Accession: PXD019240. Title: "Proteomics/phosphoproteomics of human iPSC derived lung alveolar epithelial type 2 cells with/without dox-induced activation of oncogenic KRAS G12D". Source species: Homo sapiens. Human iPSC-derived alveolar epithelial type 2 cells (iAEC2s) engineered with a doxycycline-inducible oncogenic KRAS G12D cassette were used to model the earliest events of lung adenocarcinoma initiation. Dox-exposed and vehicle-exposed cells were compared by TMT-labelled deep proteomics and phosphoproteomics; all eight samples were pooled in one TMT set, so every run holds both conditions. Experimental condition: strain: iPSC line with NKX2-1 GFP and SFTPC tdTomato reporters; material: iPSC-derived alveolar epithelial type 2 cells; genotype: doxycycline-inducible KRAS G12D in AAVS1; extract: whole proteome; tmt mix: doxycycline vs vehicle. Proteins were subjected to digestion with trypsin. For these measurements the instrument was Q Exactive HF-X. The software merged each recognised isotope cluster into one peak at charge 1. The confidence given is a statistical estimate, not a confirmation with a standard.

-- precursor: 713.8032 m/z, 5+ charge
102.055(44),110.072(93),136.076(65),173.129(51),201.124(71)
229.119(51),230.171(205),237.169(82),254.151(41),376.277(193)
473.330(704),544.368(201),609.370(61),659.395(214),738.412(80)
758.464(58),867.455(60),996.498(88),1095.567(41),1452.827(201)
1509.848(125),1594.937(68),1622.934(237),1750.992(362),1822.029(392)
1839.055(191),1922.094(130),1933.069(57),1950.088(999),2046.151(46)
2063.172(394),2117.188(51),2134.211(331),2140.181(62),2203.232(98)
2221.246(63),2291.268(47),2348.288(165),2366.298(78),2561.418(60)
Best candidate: K[+229.1629]NHEEEVK[+229.1629]GLQAQIASSGLTVEVDAPK[+229.1629], almost certain, 99%
Modified residues: a TMT 6/10/11-plex tag on K1, a TMT 6/10/11-plex tag on K8 and a TMT 6/10/11-plex tag on K27
Theoretical neutral mass: 3563.9768 Da
Backbone bonds with an ion: 19 of 26
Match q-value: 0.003
Source protein: Keratin, type I cytoskeletal 18 (KRT18, P05783)
Taxon: Homo sapiens
Measured neutral mass: 3563.980 Da
Order not shown by the fragments: K1-H3, S17-E22
Labelled peaks: 102.055 [immonium E] | 110.072 [immonium H] | 173.129 [int. TV-CO] | 201.124 [int. TV] | 229.119 [int. EV] | 230.171 [cleaved tag] | 237.169 [y2^2] | 376.277 [y1] | 473.330 [y2] | 544.368 [y3] | 609.370 [b3] | 659.395 [y4] | 738.412 [b4] | 758.464 [y5] | 867.455 [b5] | 996.498 [b6] | 1095.567 [b7] | 1452.827 [b8] | 1509.848 [b9] | 1594.937 [a10] | 1622.934 [b10] | 1750.992 [b11] | 1822.029 [b12] | 1922.094 [a13] | 1933.069 [b13-NH3] | 1950.088 [b13] | 2046.151 [b14-NH3] | 2063.172 [b14] | 2117.188 [b15-NH3] | 2134.211 [b15] | 2203.232 [b16-H2O] | 2221.246 [b16] | 2348.288 [b18-NH3] | 2561.418 [b20-H2O]